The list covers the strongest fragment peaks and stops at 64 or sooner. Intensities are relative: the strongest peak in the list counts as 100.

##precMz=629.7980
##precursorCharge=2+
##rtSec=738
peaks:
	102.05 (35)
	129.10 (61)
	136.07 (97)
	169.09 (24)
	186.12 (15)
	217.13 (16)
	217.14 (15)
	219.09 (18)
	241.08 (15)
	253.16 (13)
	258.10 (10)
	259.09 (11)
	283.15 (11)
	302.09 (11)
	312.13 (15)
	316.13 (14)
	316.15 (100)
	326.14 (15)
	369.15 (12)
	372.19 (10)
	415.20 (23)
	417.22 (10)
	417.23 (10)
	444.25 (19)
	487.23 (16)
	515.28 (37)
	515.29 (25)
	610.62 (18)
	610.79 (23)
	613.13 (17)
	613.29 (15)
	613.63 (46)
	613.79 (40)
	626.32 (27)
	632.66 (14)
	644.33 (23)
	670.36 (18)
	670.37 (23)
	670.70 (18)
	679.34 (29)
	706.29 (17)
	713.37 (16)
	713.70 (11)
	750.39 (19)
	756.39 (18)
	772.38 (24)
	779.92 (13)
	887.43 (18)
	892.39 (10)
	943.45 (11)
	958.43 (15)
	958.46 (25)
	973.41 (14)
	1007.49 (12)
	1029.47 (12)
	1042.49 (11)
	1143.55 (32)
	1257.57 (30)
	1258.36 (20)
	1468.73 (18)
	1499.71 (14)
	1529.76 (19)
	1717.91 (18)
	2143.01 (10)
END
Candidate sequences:
1. DGKADGAEAKPAE	firm
Explained intensity: 29%
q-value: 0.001
From protein: Myosin-9 (MYH9, P35579)
Fragment annotation:
y3 316.15
y5 515.28
imm(E) 102.05
y12 1143.55
y6-H2O 626.32
y10 958.46
y8 772.38
y6 644.33
y4 444.25
y9 887.43
y2 219.09
b5 487.23
b10 943.45
b3-H2O 283.15
b4 372.19

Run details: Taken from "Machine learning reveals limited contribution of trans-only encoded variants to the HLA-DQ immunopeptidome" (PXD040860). The sample was taken from Homo sapiens. Recorded for this sample: run type: fraction series; strain: IHW09093; material: HLA-homozygous B lymphoblastoid cells; medium: RPMI with 15% fetal bovine serum and sodium pyruvate; extract: HLA-DQ-bound peptides (SPVL3 antibody affinity eluate); fraction: RP-HPLC fraction 19. There was no protease digestion in this experiment. Acquisition instrument: TripleTOF 5600.